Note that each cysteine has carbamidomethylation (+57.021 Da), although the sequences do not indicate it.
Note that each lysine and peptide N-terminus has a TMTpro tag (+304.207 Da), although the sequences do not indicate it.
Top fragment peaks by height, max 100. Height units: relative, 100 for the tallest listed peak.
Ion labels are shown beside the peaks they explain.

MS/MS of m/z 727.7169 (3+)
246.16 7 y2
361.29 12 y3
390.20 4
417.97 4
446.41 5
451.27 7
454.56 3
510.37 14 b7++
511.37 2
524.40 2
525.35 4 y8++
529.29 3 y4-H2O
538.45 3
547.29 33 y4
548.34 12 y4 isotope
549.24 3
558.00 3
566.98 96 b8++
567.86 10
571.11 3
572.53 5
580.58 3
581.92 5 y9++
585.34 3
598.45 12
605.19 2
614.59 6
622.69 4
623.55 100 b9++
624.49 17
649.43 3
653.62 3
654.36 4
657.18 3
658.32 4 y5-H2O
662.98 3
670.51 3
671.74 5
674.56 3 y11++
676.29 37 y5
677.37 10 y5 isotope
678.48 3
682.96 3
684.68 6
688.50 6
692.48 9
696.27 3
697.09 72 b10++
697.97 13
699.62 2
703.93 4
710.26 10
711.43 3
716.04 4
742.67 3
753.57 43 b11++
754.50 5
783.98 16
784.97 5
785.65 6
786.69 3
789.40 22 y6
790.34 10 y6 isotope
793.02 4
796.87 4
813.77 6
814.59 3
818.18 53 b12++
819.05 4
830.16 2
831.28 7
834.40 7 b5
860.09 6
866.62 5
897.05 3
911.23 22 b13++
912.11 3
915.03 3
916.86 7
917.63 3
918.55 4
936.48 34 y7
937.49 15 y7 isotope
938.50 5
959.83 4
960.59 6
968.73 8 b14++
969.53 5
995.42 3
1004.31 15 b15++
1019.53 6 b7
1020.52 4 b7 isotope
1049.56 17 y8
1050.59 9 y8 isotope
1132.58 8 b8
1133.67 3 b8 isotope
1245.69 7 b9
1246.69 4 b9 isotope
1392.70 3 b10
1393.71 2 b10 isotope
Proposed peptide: PM(ox)GDLGQLLFLEWDAR [high]
Theoretical neutral mass: 2180.1261 Da
Intensity explained: 69%
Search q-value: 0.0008
From protein: NADH dehydrogenase [ubiquinone] 1 alpha subcomplex subunit 9, mitochondrial (NDUFA9, Q16795)
Taxon: Homo sapiens

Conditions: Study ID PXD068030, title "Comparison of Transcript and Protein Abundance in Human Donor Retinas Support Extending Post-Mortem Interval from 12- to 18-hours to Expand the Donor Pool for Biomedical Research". The biological material was derived from Homo sapiens. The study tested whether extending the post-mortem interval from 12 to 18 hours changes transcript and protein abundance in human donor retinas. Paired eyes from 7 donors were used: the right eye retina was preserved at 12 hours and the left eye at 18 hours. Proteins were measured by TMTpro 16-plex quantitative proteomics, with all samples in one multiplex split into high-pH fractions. Retina punches were lysed in SDS/TEAB by bead beating and sonication, then S-Trap trypsin digested and TMTpro 16-plex labelled. The mixture was split into 20 online high-pH fractions, then run on low-pH 140-min RP LC on an Orbitrap Eclipse with SPS-MS3. Experimental condition: material: retina (macular punch inferior to fovea); mixed in multiplex: post-mortem interval 12 h and 18 h, 7 donors; fraction: high pH fraction 29% acetonitrile. Enzyme: trypsin. Instrument = Orbitrap Eclipse; fragmentation = CID. Fragments were measured at unit resolution, so match them within 0.5 m/z.